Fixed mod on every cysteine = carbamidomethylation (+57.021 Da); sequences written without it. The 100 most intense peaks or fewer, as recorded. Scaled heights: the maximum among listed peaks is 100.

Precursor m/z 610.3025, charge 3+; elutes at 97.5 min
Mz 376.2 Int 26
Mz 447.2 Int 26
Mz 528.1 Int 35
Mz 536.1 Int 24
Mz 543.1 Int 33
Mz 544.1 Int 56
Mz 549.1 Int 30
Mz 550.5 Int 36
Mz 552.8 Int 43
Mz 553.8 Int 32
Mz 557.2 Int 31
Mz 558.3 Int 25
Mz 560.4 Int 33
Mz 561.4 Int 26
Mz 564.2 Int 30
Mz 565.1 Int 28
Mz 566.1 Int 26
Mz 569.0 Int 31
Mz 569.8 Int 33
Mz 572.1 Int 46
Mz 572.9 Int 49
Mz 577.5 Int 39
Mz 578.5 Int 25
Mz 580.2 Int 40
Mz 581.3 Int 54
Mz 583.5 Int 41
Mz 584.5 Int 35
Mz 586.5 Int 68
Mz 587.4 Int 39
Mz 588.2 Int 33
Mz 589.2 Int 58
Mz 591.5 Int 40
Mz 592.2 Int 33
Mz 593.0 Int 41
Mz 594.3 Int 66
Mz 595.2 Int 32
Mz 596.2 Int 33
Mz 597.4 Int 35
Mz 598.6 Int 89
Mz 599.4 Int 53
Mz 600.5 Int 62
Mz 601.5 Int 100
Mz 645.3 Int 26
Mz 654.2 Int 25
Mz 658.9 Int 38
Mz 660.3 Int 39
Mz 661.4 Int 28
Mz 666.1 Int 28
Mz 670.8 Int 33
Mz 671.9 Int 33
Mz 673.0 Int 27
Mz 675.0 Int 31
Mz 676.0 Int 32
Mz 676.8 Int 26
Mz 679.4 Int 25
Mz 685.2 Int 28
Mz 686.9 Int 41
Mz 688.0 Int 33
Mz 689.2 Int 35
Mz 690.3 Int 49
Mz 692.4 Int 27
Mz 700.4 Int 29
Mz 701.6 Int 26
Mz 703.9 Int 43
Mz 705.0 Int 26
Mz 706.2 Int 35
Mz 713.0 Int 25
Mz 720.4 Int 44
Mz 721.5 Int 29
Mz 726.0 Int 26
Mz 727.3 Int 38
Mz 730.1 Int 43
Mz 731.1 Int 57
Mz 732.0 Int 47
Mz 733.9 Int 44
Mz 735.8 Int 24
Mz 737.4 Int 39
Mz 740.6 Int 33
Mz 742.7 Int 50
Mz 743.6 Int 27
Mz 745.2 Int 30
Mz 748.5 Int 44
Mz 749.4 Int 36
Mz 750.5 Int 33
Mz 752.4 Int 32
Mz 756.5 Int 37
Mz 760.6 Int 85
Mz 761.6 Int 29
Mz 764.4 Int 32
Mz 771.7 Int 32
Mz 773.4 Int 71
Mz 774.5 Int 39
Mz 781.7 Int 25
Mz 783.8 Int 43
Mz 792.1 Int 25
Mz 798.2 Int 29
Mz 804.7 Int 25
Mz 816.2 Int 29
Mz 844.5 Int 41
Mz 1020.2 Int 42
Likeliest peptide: CDITGLIEGQEYKFR
Certainty: 55%
Other candidates: -
What each peak is: 660.3 (b6); 690.3 (b12^2+); 773.4 (b7); 774.5 (b7 iso1)

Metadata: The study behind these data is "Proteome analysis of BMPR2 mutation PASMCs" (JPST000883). The sample is from Mus musculus. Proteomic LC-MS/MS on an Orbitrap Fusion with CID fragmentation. Conditions of this sample: material: pulmonary artery smooth muscle cells; genotype: BMPR2 mutant, PERK conditional knockout; treatment: hypoxia. The proteins had been digested by trypsin. The instrument in this experiment was Orbitrap Fusion ETD. Fragments were measured at unit resolution, so match them within 0.5 m/z.